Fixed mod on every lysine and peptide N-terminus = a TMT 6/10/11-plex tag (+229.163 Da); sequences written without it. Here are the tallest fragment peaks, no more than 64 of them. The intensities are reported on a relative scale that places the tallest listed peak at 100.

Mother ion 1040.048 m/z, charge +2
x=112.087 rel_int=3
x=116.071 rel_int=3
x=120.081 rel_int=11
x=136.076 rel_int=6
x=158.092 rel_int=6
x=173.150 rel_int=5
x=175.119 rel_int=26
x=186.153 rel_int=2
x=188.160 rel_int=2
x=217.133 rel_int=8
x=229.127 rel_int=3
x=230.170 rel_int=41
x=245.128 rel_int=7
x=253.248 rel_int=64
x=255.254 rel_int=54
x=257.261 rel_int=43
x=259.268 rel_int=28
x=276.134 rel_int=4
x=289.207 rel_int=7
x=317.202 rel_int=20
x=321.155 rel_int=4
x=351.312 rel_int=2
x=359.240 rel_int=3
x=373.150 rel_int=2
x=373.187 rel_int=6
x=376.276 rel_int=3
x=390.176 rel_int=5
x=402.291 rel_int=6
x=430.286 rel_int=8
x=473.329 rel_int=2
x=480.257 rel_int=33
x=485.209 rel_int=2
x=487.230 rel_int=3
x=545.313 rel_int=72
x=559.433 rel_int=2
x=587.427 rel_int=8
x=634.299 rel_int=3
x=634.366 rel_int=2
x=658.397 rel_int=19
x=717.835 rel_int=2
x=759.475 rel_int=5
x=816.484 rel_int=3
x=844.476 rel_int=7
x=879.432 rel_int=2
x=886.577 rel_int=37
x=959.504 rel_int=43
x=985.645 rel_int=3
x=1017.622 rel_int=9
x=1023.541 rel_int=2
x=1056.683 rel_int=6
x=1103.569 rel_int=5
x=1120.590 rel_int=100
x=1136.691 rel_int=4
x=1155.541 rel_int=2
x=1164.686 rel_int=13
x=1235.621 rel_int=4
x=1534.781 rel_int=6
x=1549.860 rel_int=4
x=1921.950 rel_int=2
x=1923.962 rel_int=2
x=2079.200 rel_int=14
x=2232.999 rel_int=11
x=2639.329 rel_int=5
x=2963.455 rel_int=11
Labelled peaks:
112.09 → Imm-R-NH3
120.08 → Imm-F
158.09 → y1-NH3
175.12 → y1
217.13 → int. PF-CO
229.13 → y2-NH3
230.17 → intact tag
245.13 → int. PF
276.13 → int. FQ
289.21 → a1
317.20 → b1
359.24 → y3
373.19 → int. PFQ
390.18 → int. FQN
402.29 → a2
430.29 → b2
487.23 → int. PFQN
545.31 → b3
634.30 → int. PFQNF
634.37 → y5
658.40 → b4
816.48 → a5
844.48 → b5
959.50 → b6
1023.54 → y8
1103.57 → y9-NH3
1120.59 → y9
1235.62 → y10
1534.78 → y12
What it could be:
1. SLDLWDPFQNFQLAR (prob. 0.99)
Molecular formula: C94[13C]4H144N23[15N]O26
Calculated monoisotopic mass: 2078.0788 Da
Share of listed intensity explained: 52%
Bond coverage: 10 of 14
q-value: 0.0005

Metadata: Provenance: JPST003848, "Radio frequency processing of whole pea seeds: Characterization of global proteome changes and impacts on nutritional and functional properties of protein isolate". The sample analysed here came from Lathyrus oleraceus subsp. oleraceus. Sample conditions: material: seed protein isolate. The protease used was trypsin. Acquisition instrument: Q Exactive.